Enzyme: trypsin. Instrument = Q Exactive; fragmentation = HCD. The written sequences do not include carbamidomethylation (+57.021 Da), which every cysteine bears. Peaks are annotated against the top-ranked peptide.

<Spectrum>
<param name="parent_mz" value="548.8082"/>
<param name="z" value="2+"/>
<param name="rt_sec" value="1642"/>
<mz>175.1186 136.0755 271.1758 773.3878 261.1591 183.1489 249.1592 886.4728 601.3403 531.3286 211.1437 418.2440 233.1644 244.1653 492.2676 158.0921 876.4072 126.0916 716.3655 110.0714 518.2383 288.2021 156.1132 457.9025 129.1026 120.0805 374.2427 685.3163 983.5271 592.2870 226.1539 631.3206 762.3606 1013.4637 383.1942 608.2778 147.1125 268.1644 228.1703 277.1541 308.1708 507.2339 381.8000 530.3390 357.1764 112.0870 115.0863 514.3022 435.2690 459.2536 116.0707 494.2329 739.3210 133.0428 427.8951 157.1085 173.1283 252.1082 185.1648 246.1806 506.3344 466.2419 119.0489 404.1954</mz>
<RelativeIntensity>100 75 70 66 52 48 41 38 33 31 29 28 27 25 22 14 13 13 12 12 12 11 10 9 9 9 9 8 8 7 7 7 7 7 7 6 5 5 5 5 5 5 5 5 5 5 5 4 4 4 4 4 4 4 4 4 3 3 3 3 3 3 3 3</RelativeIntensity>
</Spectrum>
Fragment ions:
ion	m/z
y1 +R	175.1186
y5	601.3403
y6 +N[Deamidated]	716.3655
y7 +G	773.3878
y8 +L	886.4728
y9 +P	983.5271
y9++	492.2676
b2 +LP	211.1437
y1-H2O	157.1085
y1-NH3	158.0921
a2	183.1489
internal PLG	268.1644
internal LGN[Deamidated]A	357.1764
internal PLGN[Deamidated]	383.1942
R-NH3 immonium	112.0870
Best match: LPLGN[Deamidated]AQQVR
Match confidence: 0.99
Lower-ranked matches: none
Molecular formula: C47H81N15O15; Calculated monoisotopic mass: 1095.6037 Da; Error: -1.6 ppm; Share of listed intensity explained: 40%; Backbone bonds with an ion: 6 of 9